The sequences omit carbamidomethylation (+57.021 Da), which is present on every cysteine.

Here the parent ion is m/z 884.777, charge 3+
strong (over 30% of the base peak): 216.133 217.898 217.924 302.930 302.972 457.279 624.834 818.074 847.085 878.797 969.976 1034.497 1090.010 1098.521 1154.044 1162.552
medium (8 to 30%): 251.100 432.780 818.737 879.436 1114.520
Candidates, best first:
* ISKQQEGSSASSVDLGQMFINNRR [tentative]
Precursor neutral mass: 2651.309 Da
Peak assignments: internal SK = 216.133 | b4+ = 457.279 | y10++ = 624.834 | y22+++ = 818.074 | y23+++ = 847.085 | y18++ = 969.976 | y19++ = 1034.497 | y20-NH3++ = 1090.010 | y20++ = 1098.521 | y21-NH3++ = 1154.044 | y21++ = 1162.552

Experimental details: Organism of origin: Homo sapiens. Sample details: strain: HEK293; material: cells; extract: FLAG immunoprecipitation. Digestion was done with trypsin. Fragmentation was carried out by HCD, with Q Exactive HF as the instrument.